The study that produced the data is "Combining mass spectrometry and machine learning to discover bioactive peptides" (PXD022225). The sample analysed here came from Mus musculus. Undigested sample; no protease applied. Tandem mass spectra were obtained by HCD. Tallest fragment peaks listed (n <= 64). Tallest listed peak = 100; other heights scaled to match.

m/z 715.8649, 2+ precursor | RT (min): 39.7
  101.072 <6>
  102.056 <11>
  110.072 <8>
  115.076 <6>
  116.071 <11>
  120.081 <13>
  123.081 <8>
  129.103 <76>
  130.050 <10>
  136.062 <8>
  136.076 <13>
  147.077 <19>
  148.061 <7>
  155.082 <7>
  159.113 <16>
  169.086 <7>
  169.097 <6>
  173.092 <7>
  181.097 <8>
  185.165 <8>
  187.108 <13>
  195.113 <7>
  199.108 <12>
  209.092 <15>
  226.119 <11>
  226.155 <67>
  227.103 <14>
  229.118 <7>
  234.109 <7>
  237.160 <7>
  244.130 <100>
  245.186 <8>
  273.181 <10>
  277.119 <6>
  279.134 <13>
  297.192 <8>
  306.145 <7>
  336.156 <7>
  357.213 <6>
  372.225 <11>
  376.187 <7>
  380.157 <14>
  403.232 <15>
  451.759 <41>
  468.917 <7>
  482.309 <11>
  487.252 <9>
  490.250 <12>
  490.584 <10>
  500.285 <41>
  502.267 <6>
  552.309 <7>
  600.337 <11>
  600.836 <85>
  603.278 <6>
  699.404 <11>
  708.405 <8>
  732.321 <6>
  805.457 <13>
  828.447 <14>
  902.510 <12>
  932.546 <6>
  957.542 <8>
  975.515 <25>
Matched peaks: [(147.077, "y1"), (244.130, "y2"), (372.225, "y3"), (487.252, "y4"), (600.337, "y5"), (699.404, "y6"), (828.447, "y7"), (975.515, "y8"), (552.309, "y9 2+"), (600.836, "y10 2+"), (603.278, "b5"), (732.321, "b6"), (130.050, "y1-NH3"), (226.119, "y2-H2O"), (227.103, "y2-NH3"), (357.213, "int. IDK"), (376.187, "int. FEV"), (502.267, "int. PKFE"), (101.072, "imm. Q"), (102.056, "imm. E"), (120.081, "imm. F")]
Peptide candidates:
  DDPKFEVIDKPQ [almost certain]
Elemental formula: C64H99N15O22
Theoretical neutral mass: 1429.7089 Da
Precursor mass error: +4.4 ppm
Share of listed intensity explained: 40%
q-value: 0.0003
From protein: ATP synthase peripheral stalk subunit F6, mitochondrial (Atp5pf, P97450)
Location: 96-107
Taxon: Mus musculus